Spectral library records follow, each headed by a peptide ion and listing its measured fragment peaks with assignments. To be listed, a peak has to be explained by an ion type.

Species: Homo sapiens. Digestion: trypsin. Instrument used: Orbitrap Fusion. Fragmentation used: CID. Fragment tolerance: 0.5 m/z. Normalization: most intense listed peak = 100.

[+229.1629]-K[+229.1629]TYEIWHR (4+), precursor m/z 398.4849
[
[159.19,6] "immonium W",
[175.21,3] "y1",
[249.59,7] "y3++",
[306.27,8] "y4++",
[312.09,13] "y2",
[344.74,5] "b2++",
[426.49,18] "b3++",
[491.10,100] "b4++",
[498.18,28] "y3",
[547.67,44] "b5++",
[611.28,3] "y4",
[640.61,4] "b6++"
]
Posterior probability: 99%

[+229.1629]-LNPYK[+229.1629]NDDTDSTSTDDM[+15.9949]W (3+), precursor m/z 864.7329
[
[457.20,8] "b2",
[537.82,20] "b5++",
[595.07,10] "b6++",
[652.41,11] "b7++",
[683.25,10] "y5",
[700.33,11] "b4-NH3",
[710.08,17] "b8++",
[760.46,26] "b9++",
[770.12,19] "y6",
[771.12,9] "y6 M+1",
[817.95,47] "b10++",
[852.63,50] "b11-H2O++",
[912.11,100] "b12++",
[955.52,36] "b13++",
[1005.82,32] "b14++",
[1063.60,30] "b15++",
[1068.64,10] "y16++",
[1121.34,24] "b16++",
[1125.43,15] "y17++",
[1194.24,51] "b17++"
]
Posterior probability: 99%

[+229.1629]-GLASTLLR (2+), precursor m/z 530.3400
[
[175.11,28] "y1",
[271.18,12] "y2-NH3",
[287.18,10] "b1",
[288.16,8] "y2",
[400.29,22] "b2",
[502.33,19] "y4",
[521.61,100] "p-H2O++",
[558.28,13] "b4",
[589.34,10] "y5",
[659.32,38] "b5",
[660.37,26] "y6",
[772.34,94] "b6",
[885.69,73] "b7"
]
Posterior probability: 98%

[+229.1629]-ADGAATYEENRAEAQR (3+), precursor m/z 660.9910
[
[374.20,30] "y3",
[423.01,59] "y7++ or y10+++",
[487.39,34] "y8++",
[544.28,14] "b4",
[574.31,25] "y5",
[597.25,17] "b5-H2O",
[615.25,24] "b5",
[655.22,24] "p-H2O+++",
[704.54,18] "b11++",
[716.26,24] "b6",
[755.21,12] "y13++",
[783.52,100] "y14++",
[804.83,36] "b13++",
[904.40,43] "b15++"
]
Posterior probability: 99%

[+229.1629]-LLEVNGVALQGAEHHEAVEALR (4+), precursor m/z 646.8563
[
[343.17,4] "b1",
[477.96,23] "b7++",
[585.34,16] "b3",
[586.44,5] "b3 M+1",
[658.39,3] "y6",
[660.18,37] "y12++",
[724.28,19] "y13++",
[780.83,51] "y14++",
[787.34,3] "y7",
[798.41,5] "b5",
[816.31,100] "y15++",
[837.36,3] "b6-H2O",
[855.36,21] "b6",
[894.43,10] "y17++",
[951.22,9] "y18++",
[954.34,6] "b7",
[955.38,2] "b7 M+1",
[1025.36,6] "b8"
]
Posterior probability: 99%